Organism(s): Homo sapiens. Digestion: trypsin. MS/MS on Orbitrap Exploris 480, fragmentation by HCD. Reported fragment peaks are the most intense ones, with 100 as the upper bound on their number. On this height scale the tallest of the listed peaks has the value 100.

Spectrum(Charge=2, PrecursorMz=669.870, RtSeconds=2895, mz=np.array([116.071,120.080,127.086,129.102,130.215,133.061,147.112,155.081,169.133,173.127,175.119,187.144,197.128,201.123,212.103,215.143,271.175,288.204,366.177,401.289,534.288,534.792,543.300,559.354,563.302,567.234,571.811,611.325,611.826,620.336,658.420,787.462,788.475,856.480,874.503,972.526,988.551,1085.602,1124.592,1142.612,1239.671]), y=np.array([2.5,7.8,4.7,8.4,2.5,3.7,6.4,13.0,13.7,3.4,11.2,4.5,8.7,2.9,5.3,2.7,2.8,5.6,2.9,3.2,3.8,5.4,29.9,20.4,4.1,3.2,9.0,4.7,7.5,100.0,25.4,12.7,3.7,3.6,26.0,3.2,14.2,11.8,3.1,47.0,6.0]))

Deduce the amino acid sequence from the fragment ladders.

The precursor at m/z 669.870, charge 2+, has a neutral mass of 1337.725 Da.

Reading from the C-terminal end, the y series starts at water plus a proton (19.018):
y1 175.119: +156.101 = R
y2 288.204: +113.085 = L/I
y3 401.289: +113.085 = L/I
y5 559.354: +158.065 = maybe A + S, or G + T; order not shown
y6 658.420: +99.066 = V
y7 787.462: +129.042 = E
y8 874.503: +87.041 = S
y9 988.551: +114.048 = N
y10 1085.602: +97.051 = P
y11 1142.612: +57.010 = G
y12 1239.671: +97.059 = P
Beyond the last y ion, up to the whole peptide (MH+): 99.06 = V

The steps fix VPGPNSEV<158.065>LLR, where a mass stands for residues that they leave open. Read L as L or I.

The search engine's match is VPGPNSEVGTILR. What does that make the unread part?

158.065 Da is GT, whose residues add up to 158.069.
The whole peptide comes to 1337.730 Da, against 1337.725 measured.

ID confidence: near certain, 99%
Ion assignments:
127.086 → int. PG-CO
155.081 → int. PG
169.133 → a2
175.119 → y1
197.128 → b2
212.103 → int. PN
271.175 → y2-NH3
288.204 → y2
366.177 → int. PGPN
401.289 → y3
534.288 → y10-H2O^2
534.792 → y10-NH3^2
543.300 → y10^2
559.354 → y5
563.302 → y11-NH3^2
571.811 → y11^2
611.325 → y12-H2O^2
611.826 → y12-NH3^2
620.336 → y12^2
658.420 → y6
787.462 → y7
856.480 → y8-H2O
874.503 → y8
988.551 → y9
1085.602 → y10
1124.592 → y11-H2O
1142.612 → y11
1239.671 → y12